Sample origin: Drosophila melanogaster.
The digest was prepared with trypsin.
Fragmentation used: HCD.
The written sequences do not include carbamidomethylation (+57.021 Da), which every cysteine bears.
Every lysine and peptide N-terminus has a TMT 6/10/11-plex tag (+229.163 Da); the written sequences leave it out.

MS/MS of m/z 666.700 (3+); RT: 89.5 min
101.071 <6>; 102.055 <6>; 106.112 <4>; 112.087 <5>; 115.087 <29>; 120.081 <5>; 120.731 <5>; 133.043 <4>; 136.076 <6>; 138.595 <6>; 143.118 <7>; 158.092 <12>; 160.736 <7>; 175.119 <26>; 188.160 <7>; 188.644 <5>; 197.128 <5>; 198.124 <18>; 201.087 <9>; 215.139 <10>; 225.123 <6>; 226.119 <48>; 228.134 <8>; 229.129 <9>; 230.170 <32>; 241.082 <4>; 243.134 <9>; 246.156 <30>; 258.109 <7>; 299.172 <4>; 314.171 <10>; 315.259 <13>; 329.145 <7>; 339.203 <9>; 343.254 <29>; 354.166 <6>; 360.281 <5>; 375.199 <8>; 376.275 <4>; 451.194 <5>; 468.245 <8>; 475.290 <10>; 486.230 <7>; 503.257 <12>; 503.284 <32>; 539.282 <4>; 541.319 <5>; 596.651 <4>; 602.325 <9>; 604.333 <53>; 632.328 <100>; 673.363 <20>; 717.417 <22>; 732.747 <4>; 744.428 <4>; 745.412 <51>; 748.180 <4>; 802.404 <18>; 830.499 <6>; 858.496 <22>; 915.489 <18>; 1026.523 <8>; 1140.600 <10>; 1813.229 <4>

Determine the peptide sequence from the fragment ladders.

A neutral mass of 1997.078 Da follows from the precursor at m/z 666.700 with charge 3+.

y ions: C-terminus first, starting mass water plus a proton (19.018):
y1 175.119: +156.101 = R
y2 246.156: +71.037 = A
y3 375.199: +129.043 = E
y4 503.257: +128.058 = Q
y5 602.325: +99.068 = V
y6 673.363: +71.038 = A
y7 802.404: +129.041 = E
y8 915.489: +113.085 = L/I
y10 1140.600: +225.111 = a mass that would fit P + Q
Delta mass, final y ion to intact peptide (MH+): 857.49 = a gap, not read here

b series from the N-terminal end, starting value H+ (1.007):
b1 343.254: +342.247 = L/I with the terminal +229.16
b2 503.284: +160.030 = C(+57.02)
b3 632.328: +129.044 = E
b4 745.412: +113.084 = L/I
b5 858.496: +113.084 = L/I

What the steps support is LCELL{225.111}LEAVQEAR; they leave the rest open. I and L are not distinguished.

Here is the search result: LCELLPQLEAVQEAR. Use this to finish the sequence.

PQ weighs 225.111, for the gap of 225.111.
Total: 1997.082 Da calculated, 1997.078 Da from the precursor.

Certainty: 99%
Fragment assignments:
- 175.119: y1
- 246.156: y2
- 375.199: y3
- 503.257: y4
- 602.325: y5
- 673.363: y6
- 802.404: y7
- 915.489: y8
- 1140.600: y10
- 343.254: b1
- 503.284: b2
- 632.328: b3
- 745.412: b4
- 858.496: b5
- 158.092: y1-NH3
- 229.129: y2-NH3
- 486.230: y4-NH3
- 1026.523: y9-NH3
- 315.259: a1
- 475.290: a2
- 604.333: a3
- 717.417: a4
- 830.499: a5
- 198.124: internal PQ-CO
- 201.087: internal EA
- 215.139: internal EL-CO
- 225.123: internal EL-H2O
- 226.119: internal PQ
- 228.134: internal VQ
- 243.134: internal EL
- 258.109: internal QE
- 299.172: internal AVQ
- 314.171: internal LEA
- 329.145: internal QEA
- 339.203: internal LPQ
- 468.245: internal PQLE
- 539.282: internal PQLEA
- 101.071: Imm-Q
- 102.055: Imm-E
- 112.087: Imm-R-NH3
- 133.043: Imm-C(cam)
- 230.170: tag ion